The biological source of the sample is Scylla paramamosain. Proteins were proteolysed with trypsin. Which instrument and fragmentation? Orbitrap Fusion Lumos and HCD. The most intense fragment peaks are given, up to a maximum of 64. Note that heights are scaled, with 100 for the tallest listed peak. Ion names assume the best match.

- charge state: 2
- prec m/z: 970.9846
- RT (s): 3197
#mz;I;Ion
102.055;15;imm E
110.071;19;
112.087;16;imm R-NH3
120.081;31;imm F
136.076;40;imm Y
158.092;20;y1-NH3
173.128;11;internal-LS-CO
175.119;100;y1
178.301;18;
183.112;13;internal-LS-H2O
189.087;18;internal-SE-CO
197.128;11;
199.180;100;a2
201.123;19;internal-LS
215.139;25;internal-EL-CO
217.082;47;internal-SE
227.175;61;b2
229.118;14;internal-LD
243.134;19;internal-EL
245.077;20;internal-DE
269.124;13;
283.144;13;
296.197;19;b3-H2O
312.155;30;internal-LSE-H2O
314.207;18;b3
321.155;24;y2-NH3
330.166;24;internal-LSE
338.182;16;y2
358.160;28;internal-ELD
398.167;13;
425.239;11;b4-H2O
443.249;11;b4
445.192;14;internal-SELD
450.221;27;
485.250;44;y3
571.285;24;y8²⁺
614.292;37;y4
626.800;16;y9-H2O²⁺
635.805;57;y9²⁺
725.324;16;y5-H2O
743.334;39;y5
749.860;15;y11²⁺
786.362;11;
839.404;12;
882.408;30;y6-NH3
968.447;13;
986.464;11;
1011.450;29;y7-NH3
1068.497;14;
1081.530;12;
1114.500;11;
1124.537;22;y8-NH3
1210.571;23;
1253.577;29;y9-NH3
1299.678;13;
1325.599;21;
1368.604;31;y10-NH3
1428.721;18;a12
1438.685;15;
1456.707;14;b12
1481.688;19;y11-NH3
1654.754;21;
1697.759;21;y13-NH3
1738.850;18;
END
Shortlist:
  ILSELDELEREEFYR: 0.99
Share of listed intensity explained: 80%
Cleavages seen: 10 of 14
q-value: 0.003
Source protein: V-type proton ATPase subunit D (O3P69_018729, A0AAW0SSM8)
Position in protein: 188-202
Cleavage: one end was not made by the enzyme
Order not fixed by the main ion series: L5-D6, L8-R10